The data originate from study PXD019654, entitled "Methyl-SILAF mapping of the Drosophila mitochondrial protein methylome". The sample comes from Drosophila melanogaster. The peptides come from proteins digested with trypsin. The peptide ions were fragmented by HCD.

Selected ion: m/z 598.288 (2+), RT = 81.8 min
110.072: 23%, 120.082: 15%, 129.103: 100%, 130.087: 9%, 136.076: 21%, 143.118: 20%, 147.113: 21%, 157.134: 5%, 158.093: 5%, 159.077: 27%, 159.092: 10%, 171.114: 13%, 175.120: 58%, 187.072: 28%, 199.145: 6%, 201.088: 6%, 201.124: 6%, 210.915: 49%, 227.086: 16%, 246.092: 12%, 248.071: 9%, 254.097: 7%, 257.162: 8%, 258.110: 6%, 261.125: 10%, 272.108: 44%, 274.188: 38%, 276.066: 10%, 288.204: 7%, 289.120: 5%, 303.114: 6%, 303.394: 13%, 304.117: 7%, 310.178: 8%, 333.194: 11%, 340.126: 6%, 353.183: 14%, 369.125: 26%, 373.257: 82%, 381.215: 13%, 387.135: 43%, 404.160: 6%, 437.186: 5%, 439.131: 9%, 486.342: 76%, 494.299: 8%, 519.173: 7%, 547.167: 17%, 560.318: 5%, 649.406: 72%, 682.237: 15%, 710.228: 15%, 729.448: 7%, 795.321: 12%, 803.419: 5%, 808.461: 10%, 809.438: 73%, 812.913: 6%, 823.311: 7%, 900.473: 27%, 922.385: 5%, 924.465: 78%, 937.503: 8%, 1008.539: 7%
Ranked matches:
* C[Pyro-carbamidomethyl]KDC[Carbamidomethyl]YIVVR | more likely than not
Ions assigned: 136.076 (Y immonium); 158.093 (y1-NH3); 175.120 (y1); 199.145 (int(VV)); 248.071 (int(DC[Carbamidomethyl]-CO)); 254.097 (b2-H2O); 257.162 (y2-NH3); 272.108 (b2); 274.188 (y2); 276.066 (int(DC[Carbamidomethyl])); 369.125 (b3-H2O); 373.257 (y3); 387.135 (b3); 404.160 (int(KDC[Carbamidomethyl])); 437.186 (int(C[Carbamidomethyl]YI)); 439.131 (int(DC[Carbamidomethyl]Y)); 486.342 (y4); 519.173 (a4); 547.167 (b4); 649.406 (y5); 682.237 (a5); 710.228 (b5); 795.321 (a6); 809.438 (y6); 823.311 (b6); 922.385 (b7); 924.465 (y7)